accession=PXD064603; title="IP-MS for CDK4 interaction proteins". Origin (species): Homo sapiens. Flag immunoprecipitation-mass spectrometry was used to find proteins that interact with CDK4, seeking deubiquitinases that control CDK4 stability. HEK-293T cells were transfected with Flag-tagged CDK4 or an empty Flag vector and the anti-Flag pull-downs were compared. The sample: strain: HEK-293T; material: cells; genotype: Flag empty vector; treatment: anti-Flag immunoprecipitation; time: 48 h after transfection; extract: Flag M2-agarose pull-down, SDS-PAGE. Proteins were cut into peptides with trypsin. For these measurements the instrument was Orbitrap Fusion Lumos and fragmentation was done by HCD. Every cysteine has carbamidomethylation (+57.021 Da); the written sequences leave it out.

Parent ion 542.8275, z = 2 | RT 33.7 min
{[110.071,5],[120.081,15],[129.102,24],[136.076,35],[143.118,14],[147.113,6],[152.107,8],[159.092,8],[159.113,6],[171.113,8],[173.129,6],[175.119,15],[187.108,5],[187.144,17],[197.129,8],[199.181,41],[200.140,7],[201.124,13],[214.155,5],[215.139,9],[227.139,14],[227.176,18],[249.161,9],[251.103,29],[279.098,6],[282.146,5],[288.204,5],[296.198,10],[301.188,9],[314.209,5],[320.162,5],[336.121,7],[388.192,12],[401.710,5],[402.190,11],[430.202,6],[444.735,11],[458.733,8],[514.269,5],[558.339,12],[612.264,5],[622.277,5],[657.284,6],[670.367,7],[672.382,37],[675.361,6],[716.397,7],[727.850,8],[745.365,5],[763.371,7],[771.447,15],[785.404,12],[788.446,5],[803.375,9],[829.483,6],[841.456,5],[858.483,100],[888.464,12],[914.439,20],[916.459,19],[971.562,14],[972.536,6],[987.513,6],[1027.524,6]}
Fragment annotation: {"175.12": "y1", "199.18": "a2", "227.18": "b2", "288.20": "y2", "296.20": "b3-H2O", "314.21": "b3", "558.34": "y5", "672.38": "y6", "771.45": "y7", "841.46": "y8-NH3", "858.48": "y8", "971.56": "y9"}
Peptide call: ILSVNGVNLR - near certain, 99%
Modified residues: none; Precursor mass error: +0.4 ppm; Intensity explained: 36%; Bonds covered: 7 of 9; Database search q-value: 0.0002; Taxon: Homo sapiens; Residues whose order the peaks leave open: G6-N8